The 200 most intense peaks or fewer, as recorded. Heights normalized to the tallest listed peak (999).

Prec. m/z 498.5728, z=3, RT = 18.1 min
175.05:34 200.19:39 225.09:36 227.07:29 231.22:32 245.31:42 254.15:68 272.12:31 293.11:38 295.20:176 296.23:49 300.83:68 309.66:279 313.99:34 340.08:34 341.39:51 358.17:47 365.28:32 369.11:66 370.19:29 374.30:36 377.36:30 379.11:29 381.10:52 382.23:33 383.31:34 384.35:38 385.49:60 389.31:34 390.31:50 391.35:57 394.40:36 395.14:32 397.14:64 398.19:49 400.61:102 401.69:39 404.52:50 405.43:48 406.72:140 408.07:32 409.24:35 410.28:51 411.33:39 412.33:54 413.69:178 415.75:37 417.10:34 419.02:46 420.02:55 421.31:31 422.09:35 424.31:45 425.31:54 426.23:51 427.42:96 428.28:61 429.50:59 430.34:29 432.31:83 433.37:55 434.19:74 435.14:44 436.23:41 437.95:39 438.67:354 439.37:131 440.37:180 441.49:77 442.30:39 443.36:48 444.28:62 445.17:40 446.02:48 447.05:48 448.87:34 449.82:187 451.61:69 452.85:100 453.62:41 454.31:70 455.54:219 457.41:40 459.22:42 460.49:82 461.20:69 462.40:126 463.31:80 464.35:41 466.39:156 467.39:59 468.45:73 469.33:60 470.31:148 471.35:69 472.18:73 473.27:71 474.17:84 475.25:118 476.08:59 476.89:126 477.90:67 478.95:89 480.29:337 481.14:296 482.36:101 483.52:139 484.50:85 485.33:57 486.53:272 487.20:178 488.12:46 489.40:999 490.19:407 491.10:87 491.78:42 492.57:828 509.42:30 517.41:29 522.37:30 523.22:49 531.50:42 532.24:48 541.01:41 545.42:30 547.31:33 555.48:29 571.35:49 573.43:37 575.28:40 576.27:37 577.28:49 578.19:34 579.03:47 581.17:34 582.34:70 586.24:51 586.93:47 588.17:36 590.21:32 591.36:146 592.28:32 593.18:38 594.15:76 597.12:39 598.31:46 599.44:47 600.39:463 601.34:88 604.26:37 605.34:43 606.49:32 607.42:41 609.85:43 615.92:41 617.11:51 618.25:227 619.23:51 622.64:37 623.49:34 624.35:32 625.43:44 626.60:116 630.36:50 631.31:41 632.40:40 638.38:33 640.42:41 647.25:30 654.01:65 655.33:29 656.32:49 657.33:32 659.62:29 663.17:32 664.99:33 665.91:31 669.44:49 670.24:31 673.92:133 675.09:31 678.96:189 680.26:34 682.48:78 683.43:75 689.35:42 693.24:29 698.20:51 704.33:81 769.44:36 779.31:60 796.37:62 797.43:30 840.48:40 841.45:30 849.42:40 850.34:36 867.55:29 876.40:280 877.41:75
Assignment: HSQHQPPHLHFE
Confidence: 99%
Modifications: none; Calculated monoisotopic mass: 1492.6960 Da; Precursor error: +0.4 ppm; Share of listed intensity explained: 25%; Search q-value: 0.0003; Neutral mass: 1492.697 Da; Order not shown by the fragments: Q3-Q5
Marked peaks:
| m/z | ion |
|---|---|
| 225.09 | b2 |
| 295.20 | y2 |
| 309.66 | b5^2 |
| 406.72 | b7^2 |
| 432.31 | y3 |
| 438.67 | y7^2 |
| 449.82 | b11^3 |
| 466.39 | b8-18^2 |
| 475.25 | b8^2 |
| 492.57 | parent-18^3 |
| 591.36 | b10-18^2 |
| 600.39 | b10^2 |
| 618.25 | b5 |
| 619.23 | b5 isotope |
| 673.92 | b11^2 |
| 678.96 | y11^2 |
| 876.40 | y7 |
| 877.41 | y7 isotope |

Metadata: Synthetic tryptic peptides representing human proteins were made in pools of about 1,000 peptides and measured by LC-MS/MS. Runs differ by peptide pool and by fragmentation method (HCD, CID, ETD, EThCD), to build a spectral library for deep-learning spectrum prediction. Sample conditions: run type: standard; material: synthetic tryptic peptide pool. Instrument: Orbitrap Fusion ETD (fragmentation by CID). Fragment tolerance: 0.5 m/z. These are synthetic peptides, not a digest.